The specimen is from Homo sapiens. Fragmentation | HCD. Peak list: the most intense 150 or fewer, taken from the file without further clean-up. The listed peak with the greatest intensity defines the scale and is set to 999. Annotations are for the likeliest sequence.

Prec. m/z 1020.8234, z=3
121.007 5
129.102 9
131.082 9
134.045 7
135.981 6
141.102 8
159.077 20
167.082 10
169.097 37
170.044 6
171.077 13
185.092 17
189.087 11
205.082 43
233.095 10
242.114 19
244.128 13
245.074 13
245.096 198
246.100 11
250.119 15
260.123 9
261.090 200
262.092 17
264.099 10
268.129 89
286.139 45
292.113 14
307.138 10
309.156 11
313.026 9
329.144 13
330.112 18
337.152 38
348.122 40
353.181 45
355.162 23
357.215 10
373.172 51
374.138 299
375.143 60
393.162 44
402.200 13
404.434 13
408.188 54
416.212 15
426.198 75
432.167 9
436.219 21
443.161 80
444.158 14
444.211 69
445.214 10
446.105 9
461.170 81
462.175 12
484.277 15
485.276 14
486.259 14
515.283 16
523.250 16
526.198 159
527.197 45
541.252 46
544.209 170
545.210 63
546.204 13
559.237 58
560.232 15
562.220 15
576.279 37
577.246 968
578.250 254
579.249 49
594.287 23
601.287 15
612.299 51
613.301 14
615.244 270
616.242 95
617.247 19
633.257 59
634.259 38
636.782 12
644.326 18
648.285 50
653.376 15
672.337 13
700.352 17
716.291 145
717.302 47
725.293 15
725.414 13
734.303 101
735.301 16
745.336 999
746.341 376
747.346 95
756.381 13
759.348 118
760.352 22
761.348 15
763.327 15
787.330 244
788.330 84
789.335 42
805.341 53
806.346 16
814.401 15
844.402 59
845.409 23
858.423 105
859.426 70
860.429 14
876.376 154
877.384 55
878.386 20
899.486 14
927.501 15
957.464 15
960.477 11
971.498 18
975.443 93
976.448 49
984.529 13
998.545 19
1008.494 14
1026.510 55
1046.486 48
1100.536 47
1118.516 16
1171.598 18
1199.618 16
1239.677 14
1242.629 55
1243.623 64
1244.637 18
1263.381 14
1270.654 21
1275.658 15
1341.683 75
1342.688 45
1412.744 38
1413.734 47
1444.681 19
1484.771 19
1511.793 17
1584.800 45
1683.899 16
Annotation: 134.045 is y1 +D, 205.082 is y2 +A, 292.113 is y3 +S, 393.162 is y4 +T, 577.246 is y6 +PS, 648.285 is y7 +A, 745.336 is y8 +P, 844.402 is y9 +V, 1444.681 is y14, 245.096 is b2 +[Acetyl]-AM, 374.138 is b3 +E, 461.170 is b4 +S, 562.220 is b5 +T, 633.257 is b6 +A, 734.303 is b7 +T, 805.341 is b8 +A, 876.376 is b9 +A, 975.443 is b10 +V, 1046.486 is b11 +A, 559.237 is y6-H2O, 443.161 is b4-H2O, 544.209 is b5-H2O, 615.244 is b6-H2O, 716.291 is b7-H2O, 787.330 is b8-H2O, 131.082 is internal-SA-CO, 141.102 is internal-PA-CO, 159.077 is internal-SA, 167.082 is internal-PS-H2O, 169.097 is internal-PA, 171.077 is internal-ST-H2O, 185.092 is internal-PS, 189.087 is internal-ST, 233.095 is internal-ME-CO, 242.114 is internal-STA-H2O, 244.128 is internal-DK, 260.123 is internal-STA, 261.090 is internal-ME, 268.129 is internal-PST-H2O, 286.139 is internal-PST, 330.112 is internal-MES-H2O, 348.122 is internal-MES, 353.181 is internal-PAPS, 357.215 is internal-DKI, 373.172 is internal-VSAD, 402.200 is internal-SADK, 444.211 is internal-PSTSA, 486.259 is internal-DKIE, 246.100 is b2 isotope, 262.092 is internal-ME isotope, 375.143 is b3 isotope, 445.214 is internal-PSTSA isotope, 462.175 is b4 isotope, 545.210 is b5-H2O isotope, 578.250 is y6 isotope, 579.249 is y6 2nd isotope, 616.242 is b6-H2O isotope, 617.247 is b6-H2O 2nd isotope, 634.259 is b6 isotope, 735.301 is b7 isotope, 746.341 is y8 isotope, 747.346 is y8 2nd isotope, 788.330 is b8-H2O isotope, 789.335 is b8-H2O 2nd isotope, 806.346 is b8 isotope, 845.409 is y9 isotope, 877.384 is b9 isotope, 878.386 is b9 2nd isotope, 976.448 is b10 isotope
Leading candidate: [Acetyl]-AMESTATAAVAAELVSADKIEDVPAPSTSAD
Match probability: 99%
Chemical formula: C128H210N32O52S | Precursor mass error: -0.3 ppm | Cleavages seen: 19 of 30 | Protein's organism: Homo sapiens | Neutral mass: 3059.448 Da